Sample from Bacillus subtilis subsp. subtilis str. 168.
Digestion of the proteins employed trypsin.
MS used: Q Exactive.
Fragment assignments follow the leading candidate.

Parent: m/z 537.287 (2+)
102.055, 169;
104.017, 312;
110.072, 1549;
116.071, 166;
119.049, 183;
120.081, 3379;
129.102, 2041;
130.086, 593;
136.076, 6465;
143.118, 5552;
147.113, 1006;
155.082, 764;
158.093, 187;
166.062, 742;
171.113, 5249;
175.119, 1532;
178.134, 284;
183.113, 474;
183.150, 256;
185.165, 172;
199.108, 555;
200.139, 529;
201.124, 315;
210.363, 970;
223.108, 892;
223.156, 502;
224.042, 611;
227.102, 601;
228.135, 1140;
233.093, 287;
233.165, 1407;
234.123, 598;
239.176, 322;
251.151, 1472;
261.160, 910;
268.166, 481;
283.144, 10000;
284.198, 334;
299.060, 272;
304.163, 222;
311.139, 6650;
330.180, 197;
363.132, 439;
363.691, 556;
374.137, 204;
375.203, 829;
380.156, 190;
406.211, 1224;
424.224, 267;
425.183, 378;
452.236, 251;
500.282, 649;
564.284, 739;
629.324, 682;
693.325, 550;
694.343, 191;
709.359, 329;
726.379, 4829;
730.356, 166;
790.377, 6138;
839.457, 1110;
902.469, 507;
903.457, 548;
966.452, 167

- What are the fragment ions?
  immonium E at 102.055; a(2) at 143.118; y(1)-17 at 158.093; b(2) at 171.113; y(1) at 175.119; b(3) at 284.198; y(2) at 304.163; int. PEM[Oxidation] at 374.137; y(7)^2 at 452.236; y(4)-64 at 500.282; y(4) at 564.284; y(5)-64 at 629.324; y(5) at 693.325; y(6)-64 at 726.379; y(6) at 790.377; y(7) at 903.457

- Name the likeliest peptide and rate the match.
  AVLPEM[Oxidation]IER
ID confidence: very strong, 99%

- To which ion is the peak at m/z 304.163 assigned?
  At m/z 304.163 the ion is y(2), which denotes the last 2 residues (ER), charge 1+.

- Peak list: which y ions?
  y1, y2, y4, y5, y6 and y7.

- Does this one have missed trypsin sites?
  None were missed.

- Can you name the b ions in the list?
  b2 and b3.